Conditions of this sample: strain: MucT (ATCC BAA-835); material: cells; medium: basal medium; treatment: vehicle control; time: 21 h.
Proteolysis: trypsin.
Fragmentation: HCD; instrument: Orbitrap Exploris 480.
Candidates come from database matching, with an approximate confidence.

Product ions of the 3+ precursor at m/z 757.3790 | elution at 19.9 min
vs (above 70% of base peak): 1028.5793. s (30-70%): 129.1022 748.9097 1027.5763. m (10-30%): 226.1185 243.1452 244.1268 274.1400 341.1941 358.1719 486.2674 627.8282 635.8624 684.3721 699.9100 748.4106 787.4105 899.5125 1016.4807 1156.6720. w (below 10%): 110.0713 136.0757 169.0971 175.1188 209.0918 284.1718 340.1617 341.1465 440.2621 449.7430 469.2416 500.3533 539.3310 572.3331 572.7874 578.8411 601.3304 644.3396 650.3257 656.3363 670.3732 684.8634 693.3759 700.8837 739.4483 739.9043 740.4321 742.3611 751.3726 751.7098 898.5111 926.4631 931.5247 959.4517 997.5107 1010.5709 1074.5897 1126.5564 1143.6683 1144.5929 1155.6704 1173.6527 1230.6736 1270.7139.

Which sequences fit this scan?
1. RYSKDLYAEKGGDWPVTER (prob. 99%)

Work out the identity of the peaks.
imm. Y: 136.0757
y1: 175.1188
int KGG: 243.1452
y4-NH3++: 244.1268
y4-H2O: 486.2674
y10++: 572.7874
y5: 601.3304
b10++: 627.8282
b5: 650.3257
b11++: 656.3363
b13++: 742.3611
prec-H2O+++: 751.3726
prec-NH3+++: 751.7098
y6: 787.4105
y8: 959.4517
b8: 997.5107
y9: 1016.4807
b9: 1126.5564
Apparently also in the isolation window: DKNKPFMLVVGHK [z=2] - y2 284.1718, y3 341.1941, b3 358.1719, y4 440.2621, y5 539.3310, y9 1027.5763, y10 1155.6704